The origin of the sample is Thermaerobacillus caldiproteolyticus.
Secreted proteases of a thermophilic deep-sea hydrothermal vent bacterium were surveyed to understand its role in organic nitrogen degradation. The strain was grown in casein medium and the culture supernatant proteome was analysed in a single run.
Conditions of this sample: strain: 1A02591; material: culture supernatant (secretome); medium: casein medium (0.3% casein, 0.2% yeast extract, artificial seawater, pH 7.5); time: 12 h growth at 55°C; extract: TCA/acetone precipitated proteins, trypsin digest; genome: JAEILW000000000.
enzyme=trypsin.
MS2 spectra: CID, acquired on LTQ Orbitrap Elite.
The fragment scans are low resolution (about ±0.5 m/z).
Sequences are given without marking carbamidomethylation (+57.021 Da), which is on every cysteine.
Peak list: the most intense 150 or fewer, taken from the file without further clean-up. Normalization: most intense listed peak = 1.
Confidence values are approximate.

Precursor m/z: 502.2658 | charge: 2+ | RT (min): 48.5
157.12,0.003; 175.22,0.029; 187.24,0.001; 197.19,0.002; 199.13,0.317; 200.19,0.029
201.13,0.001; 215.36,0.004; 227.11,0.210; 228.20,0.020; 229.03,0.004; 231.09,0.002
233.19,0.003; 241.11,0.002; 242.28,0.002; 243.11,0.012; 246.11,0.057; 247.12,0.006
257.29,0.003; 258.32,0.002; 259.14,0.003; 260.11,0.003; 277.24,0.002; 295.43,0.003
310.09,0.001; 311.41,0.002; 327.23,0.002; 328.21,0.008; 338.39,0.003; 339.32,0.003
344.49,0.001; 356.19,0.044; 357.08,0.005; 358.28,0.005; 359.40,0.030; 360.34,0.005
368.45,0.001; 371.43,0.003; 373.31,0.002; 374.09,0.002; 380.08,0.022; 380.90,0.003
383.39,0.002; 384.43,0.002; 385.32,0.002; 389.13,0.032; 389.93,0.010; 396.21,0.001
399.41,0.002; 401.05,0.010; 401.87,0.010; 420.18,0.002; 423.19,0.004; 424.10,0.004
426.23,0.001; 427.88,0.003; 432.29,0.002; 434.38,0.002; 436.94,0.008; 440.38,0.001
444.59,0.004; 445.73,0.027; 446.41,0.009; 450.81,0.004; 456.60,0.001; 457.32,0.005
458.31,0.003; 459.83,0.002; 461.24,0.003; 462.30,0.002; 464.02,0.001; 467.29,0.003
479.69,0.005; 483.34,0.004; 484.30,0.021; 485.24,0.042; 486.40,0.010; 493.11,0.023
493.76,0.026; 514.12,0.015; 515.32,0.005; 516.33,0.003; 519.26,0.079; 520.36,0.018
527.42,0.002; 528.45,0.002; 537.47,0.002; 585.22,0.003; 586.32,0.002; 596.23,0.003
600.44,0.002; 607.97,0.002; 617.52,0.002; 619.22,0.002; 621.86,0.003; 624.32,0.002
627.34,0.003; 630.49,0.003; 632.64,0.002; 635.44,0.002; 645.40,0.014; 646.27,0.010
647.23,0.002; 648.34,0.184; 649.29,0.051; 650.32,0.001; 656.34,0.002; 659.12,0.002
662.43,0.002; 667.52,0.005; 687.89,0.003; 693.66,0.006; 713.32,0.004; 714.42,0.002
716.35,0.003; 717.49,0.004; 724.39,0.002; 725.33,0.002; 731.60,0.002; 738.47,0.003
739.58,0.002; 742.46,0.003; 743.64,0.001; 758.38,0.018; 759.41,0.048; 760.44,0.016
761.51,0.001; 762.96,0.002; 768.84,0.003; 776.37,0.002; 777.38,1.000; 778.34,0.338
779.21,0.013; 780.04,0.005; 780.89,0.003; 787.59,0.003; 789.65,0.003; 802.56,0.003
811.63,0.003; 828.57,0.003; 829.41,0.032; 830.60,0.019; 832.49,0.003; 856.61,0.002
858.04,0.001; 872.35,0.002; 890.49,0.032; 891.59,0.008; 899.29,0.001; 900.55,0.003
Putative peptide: LIEECIAR [0.99]
Mods: only the fixed ones
Chemical formula: C42H74N12O14S
Calculated mass: 1002.5168 Da
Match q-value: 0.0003
Organism: Thermaerobacillus caldiproteolyticus
Measured neutral mass: 1002.517 Da
Order taken from the database: none
Fragment assignments: 175.22 -> y1, 246.11 -> y2, 359.40 -> y3, 519.26 -> y4, 648.34 -> y5, 777.38 -> y6, 389.13 -> y6++, 890.49 -> y7, 445.73 -> y7++, 227.11 -> b2, 356.19 -> b3, 485.24 -> b4, 829.41 -> b7, 759.41 -> y6-H2O, 199.13 -> a2, 357.08 -> b3 isotope, 360.34 -> y3 isotope, 486.40 -> b4 isotope, 520.36 -> y4 isotope, 649.29 -> y5 isotope, 760.44 -> y6-H2O isotope, 778.34 -> y6 isotope, 830.60 -> b7 isotope, 891.59 -> y7 isotope